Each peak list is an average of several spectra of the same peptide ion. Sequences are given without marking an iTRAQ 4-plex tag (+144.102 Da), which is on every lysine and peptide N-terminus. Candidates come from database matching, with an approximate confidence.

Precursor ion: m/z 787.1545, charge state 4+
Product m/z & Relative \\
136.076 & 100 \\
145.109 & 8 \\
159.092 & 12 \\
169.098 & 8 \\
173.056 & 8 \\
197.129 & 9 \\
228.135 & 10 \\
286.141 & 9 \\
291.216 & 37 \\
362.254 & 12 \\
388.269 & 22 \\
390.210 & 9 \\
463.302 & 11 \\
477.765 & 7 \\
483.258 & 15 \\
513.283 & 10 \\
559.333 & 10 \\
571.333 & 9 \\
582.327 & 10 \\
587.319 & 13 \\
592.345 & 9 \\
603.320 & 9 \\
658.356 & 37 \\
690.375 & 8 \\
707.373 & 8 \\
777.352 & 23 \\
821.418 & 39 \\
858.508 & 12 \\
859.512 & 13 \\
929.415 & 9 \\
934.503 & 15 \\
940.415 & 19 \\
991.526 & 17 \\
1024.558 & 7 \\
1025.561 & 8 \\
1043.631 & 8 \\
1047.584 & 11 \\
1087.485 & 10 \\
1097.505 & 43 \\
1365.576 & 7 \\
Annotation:
y3: 390.210
y7: 929.415
y9: 1097.505
b4: 587.319
b5: 658.356
b6: 821.418
b7: 934.503
b8: 991.526
internal-PA: 169.098
internal-PV: 197.129
internal-PVTNA: 483.258
internal-PVTNAV: 582.327
immonium Y: 136.076
cleaved tag: 145.109
Ranking:
* EIAEAYLGYPVTNAVITVPAYFNDSQR [0.90]
PTMs: only the fixed ones | Theoretical neutral mass: 3144.5890 Da | Explained intensity: 52% | Cleavages seen: 8 of 26

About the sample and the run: Sample from Plasmodium falciparum. Fragmentation technique: HCD.